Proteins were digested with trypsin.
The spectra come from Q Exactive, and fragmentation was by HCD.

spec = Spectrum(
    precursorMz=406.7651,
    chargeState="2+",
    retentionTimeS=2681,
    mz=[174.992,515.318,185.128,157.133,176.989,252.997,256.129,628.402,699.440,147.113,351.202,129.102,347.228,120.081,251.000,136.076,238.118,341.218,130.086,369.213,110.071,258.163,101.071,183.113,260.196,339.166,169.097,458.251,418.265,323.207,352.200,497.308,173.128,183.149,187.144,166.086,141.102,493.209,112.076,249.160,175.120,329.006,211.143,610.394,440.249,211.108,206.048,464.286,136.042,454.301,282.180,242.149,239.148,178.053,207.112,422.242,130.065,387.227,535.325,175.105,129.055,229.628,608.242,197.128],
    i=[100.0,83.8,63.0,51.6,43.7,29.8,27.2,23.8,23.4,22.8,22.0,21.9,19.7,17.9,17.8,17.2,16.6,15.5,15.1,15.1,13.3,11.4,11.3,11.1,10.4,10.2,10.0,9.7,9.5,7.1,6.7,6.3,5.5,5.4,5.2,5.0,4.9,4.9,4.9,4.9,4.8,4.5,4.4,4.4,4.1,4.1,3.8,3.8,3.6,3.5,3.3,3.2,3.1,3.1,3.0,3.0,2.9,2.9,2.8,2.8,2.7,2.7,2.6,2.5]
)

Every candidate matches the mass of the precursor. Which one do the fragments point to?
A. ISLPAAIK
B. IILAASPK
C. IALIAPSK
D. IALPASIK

D fits best. Ion matches (b and y): 3 for A, 2 for B, 6 for C and 9 for D.

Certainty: 0.99
Annotation: y1 +K 147.113, y2 +I 260.196, y3 +S 347.228, y4 +A 418.265, y5 +P 515.318, y5²⁺ 258.163, y6 +L 628.402, y7 +A 699.440, b2 +IA 185.128, y1-H2O 129.102, y1-NH3 130.086, y5-H2O 497.308, y5-H2O²⁺ 249.160, y6-H2O 610.394, y7-H2O²⁺ 341.218, b6-H2O 535.325, a2 157.133, internal-PA-CO 141.102, internal-PA 169.097, internal-LP-CO 183.149, internal-LP 211.143, internal-PAS-H2O 238.118, internal-PAS 256.129, internal-ALP 282.180, internal-LPAS 369.213